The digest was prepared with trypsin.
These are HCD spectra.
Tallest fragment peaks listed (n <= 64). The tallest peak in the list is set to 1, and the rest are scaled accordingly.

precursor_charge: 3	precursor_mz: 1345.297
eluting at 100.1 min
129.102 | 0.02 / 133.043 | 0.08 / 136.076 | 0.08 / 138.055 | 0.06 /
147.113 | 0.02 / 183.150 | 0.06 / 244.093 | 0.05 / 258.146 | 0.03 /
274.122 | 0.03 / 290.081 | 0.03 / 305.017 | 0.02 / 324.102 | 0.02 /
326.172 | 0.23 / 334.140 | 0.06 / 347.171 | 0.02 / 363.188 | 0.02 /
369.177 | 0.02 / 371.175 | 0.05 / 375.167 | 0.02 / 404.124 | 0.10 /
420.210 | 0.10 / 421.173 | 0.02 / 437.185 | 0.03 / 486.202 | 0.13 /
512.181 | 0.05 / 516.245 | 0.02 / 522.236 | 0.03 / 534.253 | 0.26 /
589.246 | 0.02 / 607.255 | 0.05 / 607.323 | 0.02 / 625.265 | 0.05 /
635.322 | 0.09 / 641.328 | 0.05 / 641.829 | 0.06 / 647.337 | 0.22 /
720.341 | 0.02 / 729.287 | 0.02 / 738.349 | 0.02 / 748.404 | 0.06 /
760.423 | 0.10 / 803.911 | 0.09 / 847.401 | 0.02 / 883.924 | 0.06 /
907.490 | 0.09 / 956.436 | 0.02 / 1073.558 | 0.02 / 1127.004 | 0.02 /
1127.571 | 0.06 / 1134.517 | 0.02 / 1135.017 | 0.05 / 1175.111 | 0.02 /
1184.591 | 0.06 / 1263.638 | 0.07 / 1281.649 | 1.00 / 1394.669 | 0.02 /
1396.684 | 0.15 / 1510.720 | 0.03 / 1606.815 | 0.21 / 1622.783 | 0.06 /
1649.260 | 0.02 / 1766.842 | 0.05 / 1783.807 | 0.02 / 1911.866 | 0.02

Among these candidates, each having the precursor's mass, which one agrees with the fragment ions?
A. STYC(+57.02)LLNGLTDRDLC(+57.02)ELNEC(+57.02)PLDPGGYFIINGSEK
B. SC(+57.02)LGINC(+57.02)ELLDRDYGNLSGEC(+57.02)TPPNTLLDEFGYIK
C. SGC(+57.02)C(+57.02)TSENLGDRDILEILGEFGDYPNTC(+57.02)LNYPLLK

The answer is A.

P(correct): 99%
Ions assigned:
y1-18 129.10
immonium C(cam) 133.04
immonium Y 136.08
y1 147.11
internal-NE 244.09
y2-18 258.15
internal-C(+57.02)L 274.12
internal-C(+57.02)E 290.08
internal-YC(+57.02) 324.10
internal-PLD 326.17
b3-18 334.14
y3 363.19
internal-C(+57.02)PL 371.18
internal-PGGY 375.17
internal-NEC(+57.02) 404.12
y4 420.21
internal-YC(+57.02)L 437.19
internal-C(+57.02)PLD 486.20
b4 512.18
y5-18 516.25
internal-PGGYF 522.24
y5 534.25
b5-18 607.26
b5 625.27
internal-PGGYFI 635.32
y12^2+ 641.33
y12^2+ M+1 641.83
y6 647.34
b6-18 720.34
b6 738.35
y7 760.42
y15^2+ 803.91
y16^2+ 883.92
y8 907.49
b16^2+ 956.44
y10 1127.57
b19^2+ 1134.52
b19^2+ M+1 1135.02
y11 1184.59
y12-18 1263.64
y12 1281.65
b12 1394.67
y13 1396.68
y15 1606.82
b14 1622.78
y16 1766.84
b16 1911.87